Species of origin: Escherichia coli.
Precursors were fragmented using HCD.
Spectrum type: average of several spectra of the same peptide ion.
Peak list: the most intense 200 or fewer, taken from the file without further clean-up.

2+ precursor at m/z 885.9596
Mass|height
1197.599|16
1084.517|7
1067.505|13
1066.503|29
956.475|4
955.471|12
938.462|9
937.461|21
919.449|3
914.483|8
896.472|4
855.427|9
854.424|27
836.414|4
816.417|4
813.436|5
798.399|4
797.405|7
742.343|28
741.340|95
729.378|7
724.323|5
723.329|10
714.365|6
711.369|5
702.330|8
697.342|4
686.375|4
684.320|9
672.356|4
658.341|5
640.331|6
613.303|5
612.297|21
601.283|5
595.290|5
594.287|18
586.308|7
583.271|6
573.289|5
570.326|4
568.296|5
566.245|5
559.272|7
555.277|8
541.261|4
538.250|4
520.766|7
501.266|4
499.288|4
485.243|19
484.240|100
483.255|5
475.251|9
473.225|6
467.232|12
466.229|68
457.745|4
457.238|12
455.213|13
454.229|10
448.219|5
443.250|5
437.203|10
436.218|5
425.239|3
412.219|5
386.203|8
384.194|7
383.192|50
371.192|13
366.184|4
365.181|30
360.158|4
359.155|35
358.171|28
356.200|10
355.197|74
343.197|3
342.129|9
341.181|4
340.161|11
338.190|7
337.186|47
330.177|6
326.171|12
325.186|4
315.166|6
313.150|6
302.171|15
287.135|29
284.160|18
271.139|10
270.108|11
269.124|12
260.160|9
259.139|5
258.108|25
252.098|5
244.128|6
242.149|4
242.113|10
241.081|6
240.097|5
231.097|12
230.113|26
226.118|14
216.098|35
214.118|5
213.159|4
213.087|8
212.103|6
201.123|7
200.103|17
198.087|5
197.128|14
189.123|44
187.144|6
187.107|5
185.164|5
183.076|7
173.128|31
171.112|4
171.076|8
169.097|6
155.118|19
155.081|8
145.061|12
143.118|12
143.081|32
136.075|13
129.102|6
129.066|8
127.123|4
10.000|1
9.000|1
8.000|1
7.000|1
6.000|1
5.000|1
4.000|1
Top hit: Q[Gln->pyro-Glu]ASITQELTEIVSGAAAV
Assignment confidence: 99%
Elemental formula: C76H127N19O29 | Monoisotopic mass: 1769.9047 Da | Explained intensity: 73% | Cleavages seen: 13 of 17 | Protein: ATP synthase gamma chain (atpG, P0ABA6) | Location: 270-287
Annotated peaks: internal-GA = 129.066; internal-AA = 143.081; internal-SG = 145.061; a2 = 155.081; internal-VS-H2O = 169.097; y2-H2O = 171.112; internal-SI-CO = 173.128; b2 = 183.076; internal-IV-CO = 185.164; internal-VS = 187.107; y2 = 189.123; internal-SGA-H2O = 198.087; internal-GAA = 200.103; internal-SI = 201.123; internal-TQ-H2O = 212.103; internal-TE-H2O = 213.087; internal-IV = 213.159; internal-AAA = 214.118; internal-SGA = 216.098; internal-VSG-H2O = 226.118; internal-TQ = 230.113; internal-TE = 231.097; internal-QE-H2O = 240.097; a3 = 242.113; y3-H2O = 242.149; internal-VSG = 244.128; b3-H2O = 252.098; internal-QE = 258.108; y3 = 260.160; b3 = 270.108; internal-GAAA = 271.139; internal-SIT-H2O = 284.160; internal-SGAA = 287.135; internal-SIT = 302.171; internal-VSGA = 315.166; internal-ITQ-H2O = 325.186; internal-ITQ = 343.197; a4 = 355.197; a4 M+1 = 356.200; internal-TQE = 359.155; internal-TQE M+1 = 360.158; b4-H2O = 365.181; b4-H2O M+1 = 366.184; internal-QEL = 371.192; b4 = 383.192; b4 M+1 = 384.194; internal-TEIV = 443.250; y6-H2O = 457.238; b5-H2O = 466.229; b5-H2O M+1 = 467.232; internal-ELTE = 473.225; y6 = 475.251; b5 = 484.240; b5 M+1 = 485.243; b6-H2O = 594.287; b6-H2O M+1 = 595.290; b6 = 612.297; b6 M+1 = 613.303; b7-H2O = 723.329; b7-H2O M+1 = 724.323; b7 = 741.340; b7 M+1 = 742.343; b8-H2O = 836.414; b8 = 854.424; b8 M+1 = 855.427; b9-H2O = 937.461; b9-H2O M+1 = 938.462; b9 = 955.471; b9 M+1 = 956.475; b10-H2O = 1066.503; b10-H2O M+1 = 1067.505; b10 = 1084.517; b11 = 1197.599